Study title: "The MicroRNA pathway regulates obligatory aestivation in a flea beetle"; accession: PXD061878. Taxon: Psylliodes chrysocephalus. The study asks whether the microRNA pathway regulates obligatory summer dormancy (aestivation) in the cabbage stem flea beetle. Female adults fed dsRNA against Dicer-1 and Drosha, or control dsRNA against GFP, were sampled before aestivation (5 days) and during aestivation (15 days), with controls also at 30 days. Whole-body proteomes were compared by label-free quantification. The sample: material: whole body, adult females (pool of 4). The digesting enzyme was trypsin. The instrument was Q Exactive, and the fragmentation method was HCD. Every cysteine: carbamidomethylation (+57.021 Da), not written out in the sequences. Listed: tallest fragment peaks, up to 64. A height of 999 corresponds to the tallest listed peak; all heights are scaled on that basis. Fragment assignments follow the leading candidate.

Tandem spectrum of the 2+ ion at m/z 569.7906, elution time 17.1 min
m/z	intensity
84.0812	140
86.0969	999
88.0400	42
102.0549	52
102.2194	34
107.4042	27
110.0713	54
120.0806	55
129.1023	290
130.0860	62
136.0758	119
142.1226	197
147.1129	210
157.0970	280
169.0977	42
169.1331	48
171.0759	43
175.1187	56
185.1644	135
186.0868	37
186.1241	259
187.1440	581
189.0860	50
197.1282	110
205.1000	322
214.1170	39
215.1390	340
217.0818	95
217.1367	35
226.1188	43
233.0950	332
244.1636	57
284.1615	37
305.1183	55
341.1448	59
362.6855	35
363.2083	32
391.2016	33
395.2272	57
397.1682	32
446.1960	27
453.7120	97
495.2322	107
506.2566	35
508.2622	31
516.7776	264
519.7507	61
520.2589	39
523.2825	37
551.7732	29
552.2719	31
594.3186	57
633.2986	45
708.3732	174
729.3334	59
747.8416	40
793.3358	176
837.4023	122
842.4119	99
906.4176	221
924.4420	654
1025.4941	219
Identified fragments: Imm-K-NH3 (84.0812), Imm-L/I (86.0969), Imm-E (102.0549), Imm-F (120.0806), y1-H2O (129.1023), y1-NH3 (130.0860), y1 (147.1129), int TS-H2O (171.0759), int NA (186.0868), a2 (187.1440), int TS (189.0860), b2-H2O (197.1282), b2 (215.1390), int SE (217.0818), b3-H2O (284.1615), y3 (395.2272), y8-H2O(2+) (453.7120), y4-NH3 (506.2566), y4 (523.2825), y5 (594.3186), y6 (708.3732), y7 (837.4023), y8-H2O (906.4176), y8 (924.4420), y9 (1025.4941)
Shortlist:
* ITSENAQTFK: firm
Mods: none | Elemental formula: C49H79N13O18 | Calculated mass: 1137.5666 Da | Bond coverage: 8 of 9 | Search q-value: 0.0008 | Precursor neutral mass: 1137.567 Da